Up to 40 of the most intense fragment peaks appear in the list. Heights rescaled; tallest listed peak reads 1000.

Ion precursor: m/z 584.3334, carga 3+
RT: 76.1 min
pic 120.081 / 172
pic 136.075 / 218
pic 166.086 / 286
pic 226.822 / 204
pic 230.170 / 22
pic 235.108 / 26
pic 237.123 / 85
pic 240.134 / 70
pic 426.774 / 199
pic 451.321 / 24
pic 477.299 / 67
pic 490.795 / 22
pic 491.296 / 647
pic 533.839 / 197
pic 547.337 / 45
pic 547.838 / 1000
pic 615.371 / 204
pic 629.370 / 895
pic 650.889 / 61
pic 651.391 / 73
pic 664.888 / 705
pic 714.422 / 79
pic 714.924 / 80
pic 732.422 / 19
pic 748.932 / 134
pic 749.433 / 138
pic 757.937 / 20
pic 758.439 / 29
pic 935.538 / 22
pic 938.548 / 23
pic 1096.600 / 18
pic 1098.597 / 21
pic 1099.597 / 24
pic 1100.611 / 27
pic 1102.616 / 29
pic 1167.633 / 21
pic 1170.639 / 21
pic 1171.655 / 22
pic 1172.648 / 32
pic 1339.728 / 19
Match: (tmtpro)-K(tmtpro)DEIYAVSAF
Probability correct: 99%
Formula: C69[13C]14H129N13[15N]4O23
Theoretical neutral mass: 1749.9798 Da
Matched intensity: 79%
Cleavages seen: 8 of 9
Source protein: Cytochrome-c oxidase fixP chain (fixP, Q6MK03)
Protein positions: 155-164
Protein's organism: Bdellovibrio bacteriovorus
Precursor neutral mass: 1749.978 Da
Specificity: one end was not made by the enzyme
Peak assignments: immonium F 120.081, immonium Y 136.075, y1 166.086, YA internal 235.108, y2 237.123, b2++ 426.774, b3++ 491.296, b4++ 547.838, b5++ 629.370, b6++ 664.888, b7++ 714.422, b7++ 13C 714.924, b8-H2O++ 748.932, b8-H2O++ 13C 749.433, b8++ 757.937, b8++ 13C 758.439

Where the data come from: Peptides were produced with trypsin as the protease. Mass spectrometer: Orbitrap Fusion Lumos.